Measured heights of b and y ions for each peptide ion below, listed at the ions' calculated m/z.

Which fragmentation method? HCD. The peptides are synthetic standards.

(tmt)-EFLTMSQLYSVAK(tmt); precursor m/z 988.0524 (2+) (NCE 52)
359.213	100	b1
376.276	12	y1
447.313	9	y2
506.281	48	b2
546.381	2	y3
619.365	20	b3
633.413	2	y4
720.413	14	b4
851.453	4	b5
938.485	2	b6

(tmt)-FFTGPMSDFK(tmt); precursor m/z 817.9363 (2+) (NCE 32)
376.276	25	y1
377.239	58	b1
523.344	100	y2
524.307	33	b2
625.355	33	b3
638.371	8	y3
682.376	25	b4
725.403	17	y4
953.496	33	y6
1010.518	42	y7
1111.566	33	y8
1112.528	67	b8
1258.634	33	y9

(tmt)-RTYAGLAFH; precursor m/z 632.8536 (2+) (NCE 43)
156.077	100	y1
303.145	6	y2
386.271	4	b1
389.724	7	b5++
446.266	5	b6++
481.785	1	b7++
544.288	2	y5
650.382	1	b3
721.419	2	b4
778.441	12	b5
891.525	9	b6
962.562	5	b7

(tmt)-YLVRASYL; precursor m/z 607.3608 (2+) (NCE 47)
132.102	7	y1
295.165	13	y2
381.247	14	b4++
382.197	1	y3
393.234	77	b1
416.766	2	b5++
460.282	4	b6++
506.318	100	b2
541.813	2	b7++
605.386	36	b3
609.336	6	y5
708.404	12	y6
821.488	6	y7

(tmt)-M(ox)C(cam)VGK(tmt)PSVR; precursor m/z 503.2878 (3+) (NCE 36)
175.119	100	y1
229.640	1	y4++
274.187	4	y2
361.219	2	y3
377.206	5	b1
408.269	2	y5++
436.779	15	y6++
458.272	30	y4
486.314	30	y7++
525.796	28	b5++
537.236	5	b2
566.329	44	y8++
617.838	11	b7++
667.372	9	b8++
872.552	7	y6
971.620	3	y7

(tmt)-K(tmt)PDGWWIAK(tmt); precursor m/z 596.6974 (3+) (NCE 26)
294.218	10	b1++
373.742	1	y4++
376.276	8	y1
400.258	100	b3++
428.768	4	b4++
447.313	27	y2
521.808	19	b5++
560.397	21	y3
587.428	6	b1
601.332	8	y8++
614.848	33	b6++
671.390	24	b7++
706.908	8	b8++
746.476	11	y4
799.508	1	b3
856.529	1	b4
989.577	34	y6
1042.609	3	b5
1201.657	5	y8

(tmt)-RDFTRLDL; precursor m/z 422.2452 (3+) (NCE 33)
132.102	30	y1
193.639	23	b1++
247.129	17	y2
251.153	100	b2++
324.687	7	b3++
375.211	13	b4++
453.261	10	b5++
501.298	40	b2
509.803	7	b6++
516.314	10	y4
617.362	20	y5
764.430	30	y6
879.457	7	y7

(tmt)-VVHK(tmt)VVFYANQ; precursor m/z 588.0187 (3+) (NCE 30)
147.076	38	y1
261.119	26	y2
329.239	6	b1
332.156	4	y3
428.307	6	b2
461.816	24	b4++
495.220	3	y4
511.350	45	b5++
560.884	95	b6++
565.366	3	b3
634.418	100	b7++
642.288	1	y5
715.950	80	b8++
751.468	74	b9++
808.490	60	b10++

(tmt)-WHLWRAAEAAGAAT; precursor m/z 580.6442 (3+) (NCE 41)
120.066	47	y1
191.103	15	y2
277.158	2	b2++
333.700	1	b3++
416.250	19	b1
426.740	2	b4++
504.790	7	b5++
540.309	3	b6++
553.308	14	b2
575.827	8	b7++
640.349	66	b8++
666.393	10	b3
675.867	58	b9++
711.386	38	b10++
739.896	100	b11++
775.415	11	b12++
852.472	3	b4
1279.690	1	b8
1324.676	2	y13
1478.785	2	b11

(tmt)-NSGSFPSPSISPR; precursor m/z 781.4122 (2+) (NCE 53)
175.119	60	y1
272.172	38	y2
344.213	58	b1
359.204	9	y3
431.245	30	b2
488.267	49	b3
575.299	100	b4
656.373	5	y6
722.367	40	b5
840.457	4	y8
906.452	6	b7